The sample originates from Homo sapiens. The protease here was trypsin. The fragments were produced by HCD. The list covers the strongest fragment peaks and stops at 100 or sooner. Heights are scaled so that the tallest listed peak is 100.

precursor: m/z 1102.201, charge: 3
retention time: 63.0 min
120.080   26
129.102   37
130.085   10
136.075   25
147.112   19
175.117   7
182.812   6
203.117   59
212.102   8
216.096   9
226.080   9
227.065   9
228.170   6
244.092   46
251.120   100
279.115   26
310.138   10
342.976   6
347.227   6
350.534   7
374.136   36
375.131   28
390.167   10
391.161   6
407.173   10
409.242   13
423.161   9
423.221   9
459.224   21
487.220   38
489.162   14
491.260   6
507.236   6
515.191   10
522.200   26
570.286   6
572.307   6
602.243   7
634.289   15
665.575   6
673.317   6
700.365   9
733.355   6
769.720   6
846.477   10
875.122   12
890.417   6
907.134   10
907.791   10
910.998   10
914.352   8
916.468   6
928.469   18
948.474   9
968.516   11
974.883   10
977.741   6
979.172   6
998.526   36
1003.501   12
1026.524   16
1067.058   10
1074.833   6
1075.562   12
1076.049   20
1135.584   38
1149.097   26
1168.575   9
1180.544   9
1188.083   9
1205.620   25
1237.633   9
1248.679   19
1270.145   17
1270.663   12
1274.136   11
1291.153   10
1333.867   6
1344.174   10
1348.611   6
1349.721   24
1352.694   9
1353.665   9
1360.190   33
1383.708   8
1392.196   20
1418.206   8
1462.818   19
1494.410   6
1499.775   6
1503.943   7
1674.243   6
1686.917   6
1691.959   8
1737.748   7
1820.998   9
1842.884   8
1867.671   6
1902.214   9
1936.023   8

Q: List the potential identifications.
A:
* FMQDPM(+15.99)EIFVDDETKLTLHGLQQYYVK	99%

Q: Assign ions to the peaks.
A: immonium F (120.080), y1-H2O (129.102), y1-NH3 (130.085), immonium Y (136.075), y1 (147.112), QD-CO internal (216.096), y2-H2O (228.170), QD internal (244.092), a2 (251.120), b2 (279.115), PM(+15.99)E internal (374.136), MQD internal (375.131), M(+15.99)EI internal (390.167), b3 (407.173), y3 (409.242), PM(+15.99)EI internal (487.220), DPM(+15.99)E internal (489.162), y8-NH3++ (491.260), b4 (522.200), y4 (572.307), PM(+15.99)EIF internal (634.289), y5 (700.365), PM(+15.99)EIFV internal (733.355), y14++ (846.477), y15++ (910.998), y16++ (968.516), y8 (998.526), y18-NH3++ (1067.058), y18++ (1075.562), y9 (1135.584), y19++ (1149.097), y20++ (1205.620), y10 (1248.679), y21++ (1270.145), y11 (1349.721), y23-NH3++ (1383.708), y23++ (1392.196), y12 (1462.818), y14 (1691.959), y15 (1820.998), y16 (1936.023)

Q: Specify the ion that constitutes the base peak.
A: m/z 251.120 is assigned as a2, that is, the first 2 residues (FM), charge 1+, minus CO.

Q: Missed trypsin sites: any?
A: 1, C-terminal to K15.

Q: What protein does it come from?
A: Spliceosome RNA helicase DDX39B (DDX39B, Q13838), residues 242 to 268.

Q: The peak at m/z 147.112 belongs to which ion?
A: The ion y1 accounts for m/z 147.112: the last residue (K), charge 1+.